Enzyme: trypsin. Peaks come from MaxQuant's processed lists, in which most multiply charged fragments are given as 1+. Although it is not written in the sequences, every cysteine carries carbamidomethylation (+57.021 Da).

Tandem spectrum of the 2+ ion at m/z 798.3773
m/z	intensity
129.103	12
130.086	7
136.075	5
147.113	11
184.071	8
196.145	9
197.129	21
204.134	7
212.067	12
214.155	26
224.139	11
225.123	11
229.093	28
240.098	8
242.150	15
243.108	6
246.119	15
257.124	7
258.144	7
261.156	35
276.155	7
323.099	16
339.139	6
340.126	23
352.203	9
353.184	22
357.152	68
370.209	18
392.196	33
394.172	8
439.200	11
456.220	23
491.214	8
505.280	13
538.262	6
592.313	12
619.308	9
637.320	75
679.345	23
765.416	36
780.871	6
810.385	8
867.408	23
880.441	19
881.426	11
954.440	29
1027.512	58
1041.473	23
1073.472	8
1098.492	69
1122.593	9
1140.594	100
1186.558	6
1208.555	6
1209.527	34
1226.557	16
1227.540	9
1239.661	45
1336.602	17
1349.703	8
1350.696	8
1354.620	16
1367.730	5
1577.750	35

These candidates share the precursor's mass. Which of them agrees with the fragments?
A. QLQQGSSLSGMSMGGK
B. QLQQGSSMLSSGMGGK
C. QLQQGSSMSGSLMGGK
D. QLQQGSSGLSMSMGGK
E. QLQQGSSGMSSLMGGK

E, peptide QLQQGSSGMSSLMGGK.

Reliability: 99%
Interpreted peaks:
- 1098.492: y12
- 261.156: y3
- 1209.527: y13-NH3
- 392.196: y4
- 954.440: y10
- 214.155: a2
- 867.408: y9
- 679.345: y7
- 1041.473: y11
- 353.184: b3-NH3
- 370.209: b3
- 1336.602: y14-H2O
- 1226.557: y13
- 1354.620: y14
- 242.150: b2
- 505.280: y5
- 592.313: y6
- 129.103: y1-H2O
- 224.139: b2-H2O
- 147.113: y1
- 225.123: b2-NH3
- 810.385: y8
- 1073.472: b11-H2O
- 257.124: int. QQ
- 130.086: y1-NH3
- 204.134: y2
- 1186.558: b12-H2O
- 538.262: b5-NH3